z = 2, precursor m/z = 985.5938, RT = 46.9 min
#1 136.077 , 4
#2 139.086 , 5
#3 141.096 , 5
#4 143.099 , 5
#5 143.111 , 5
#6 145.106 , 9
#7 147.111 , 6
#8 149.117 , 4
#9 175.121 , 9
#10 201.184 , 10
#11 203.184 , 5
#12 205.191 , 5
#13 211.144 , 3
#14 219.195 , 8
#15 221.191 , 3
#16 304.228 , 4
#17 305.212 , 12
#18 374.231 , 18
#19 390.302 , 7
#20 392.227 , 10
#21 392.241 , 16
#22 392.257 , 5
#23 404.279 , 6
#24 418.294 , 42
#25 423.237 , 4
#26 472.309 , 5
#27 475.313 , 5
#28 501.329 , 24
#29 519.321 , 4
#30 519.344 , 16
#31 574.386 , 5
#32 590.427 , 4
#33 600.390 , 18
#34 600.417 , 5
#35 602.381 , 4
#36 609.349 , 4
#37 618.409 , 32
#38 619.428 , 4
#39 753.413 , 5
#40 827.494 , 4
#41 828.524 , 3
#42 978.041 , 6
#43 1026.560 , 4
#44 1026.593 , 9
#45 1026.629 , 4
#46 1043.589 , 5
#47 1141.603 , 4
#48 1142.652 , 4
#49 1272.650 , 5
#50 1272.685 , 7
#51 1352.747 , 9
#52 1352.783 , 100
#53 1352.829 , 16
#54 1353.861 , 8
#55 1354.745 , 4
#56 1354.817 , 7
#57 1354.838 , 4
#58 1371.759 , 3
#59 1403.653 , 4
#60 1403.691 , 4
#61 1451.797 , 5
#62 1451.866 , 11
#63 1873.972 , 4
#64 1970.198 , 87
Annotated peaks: y1 +R 175.121; y5 600.390; y7 +VQ 827.494; y9 +SE 1043.589; y10 +V 1142.652; y12 +PL 1352.783; y13 +V 1451.866; b1 +[+304.2054]-I 418.294; b2 +T 519.344; b3 +V 618.409; y9-NH3 1026.560; b2-H2O 501.329; b10-H2O 1352.829; a1 390.302; a3 590.427; precursor 1970.198; int(PL) 211.144; whole tag 305.212
Best hit: [+304.2054]-ITVPLVSEVQIAQLR
Certainty: high, 99%
Modified residues: an iTRAQ 8-plex tag on the N-terminus
Elemental formula: C82[13C]7H156N23[15N]O25
Calculated mass: 1969.1879 Da
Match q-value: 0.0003
Protein: Extended synaptotagmin 2 (ESYT2, A0ABI7VRF6)
Residues: 283-297
Species: Felis catus

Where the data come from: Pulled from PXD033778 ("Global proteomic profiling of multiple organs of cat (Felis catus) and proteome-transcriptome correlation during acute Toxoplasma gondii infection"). Organism of origin: Felis catus. Experimental condition: time: 7 days post-infection. The protease used was trypsin. Data acquired on TripleTOF 5600.